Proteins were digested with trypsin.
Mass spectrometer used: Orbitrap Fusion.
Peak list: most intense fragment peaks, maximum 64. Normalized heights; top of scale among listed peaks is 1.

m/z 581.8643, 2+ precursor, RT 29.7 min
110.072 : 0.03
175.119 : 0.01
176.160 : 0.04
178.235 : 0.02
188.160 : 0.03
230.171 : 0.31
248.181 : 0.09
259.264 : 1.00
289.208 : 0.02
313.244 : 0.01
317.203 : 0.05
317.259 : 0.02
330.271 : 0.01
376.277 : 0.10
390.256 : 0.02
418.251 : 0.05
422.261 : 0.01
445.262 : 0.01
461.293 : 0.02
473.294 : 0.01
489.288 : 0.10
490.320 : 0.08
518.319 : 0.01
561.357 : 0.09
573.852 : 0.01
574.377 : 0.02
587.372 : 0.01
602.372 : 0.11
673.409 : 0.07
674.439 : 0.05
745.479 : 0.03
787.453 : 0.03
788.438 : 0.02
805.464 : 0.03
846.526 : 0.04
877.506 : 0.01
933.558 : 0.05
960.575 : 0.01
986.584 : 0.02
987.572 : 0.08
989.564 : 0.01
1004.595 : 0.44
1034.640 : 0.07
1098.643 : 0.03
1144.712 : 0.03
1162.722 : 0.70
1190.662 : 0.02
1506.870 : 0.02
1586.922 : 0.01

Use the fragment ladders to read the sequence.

In neutral form, the 2+ precursor at m/z 581.8643 has a mass of 1161.714 Da.

y series read C-terminus first; origin at water plus a proton (19.018):
y1 376.277: +357.259 = K(+229.16)
y2 490.320: +114.043 = N
y3 561.357: +71.037 = A
y4 674.439: +113.082 = L/I
y5 745.479: +71.040 = A
y6 846.526: +101.047 = T
Step from the final y ion to the whole peptide (MH+): 316.20 = S with the terminal +229.16

b series (read from the N-terminus; start 1.007, a proton):
b1 317.203: +316.196 = S with the terminal +229.16
b2 418.251: +101.048 = T
b3 489.288: +71.037 = A
b4 602.372: +113.084 = L/I
b5 673.409: +71.037 = A
b6 787.453: +114.044 = N
Remaining mass between the last b ion and MH+ - H2O: 357.26 = K(+229.16)

Match = [TMT6plex]-STALANK[TMT6plex], mass (calc.) = 1161.712 Da. The ladders do not distinguish L from I.

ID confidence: secure, 99%
Ion assignments: 1162.722 [p]; 230.171 [intact tag]; 602.372 [b4]; 489.288 [b3]; 376.277 [y1]; 561.357 [y3]; 490.320 [y2]; 673.409 [b5]; 418.251 [b2]; 674.439 [y4]; 317.203 [b1]; 846.526 [y6]; 745.479 [y5]; 787.453 [b6]; 461.293 [a3]; 574.377 [a4]; 289.208 [a1]; 390.256 [a2]; 473.294 [y2-17]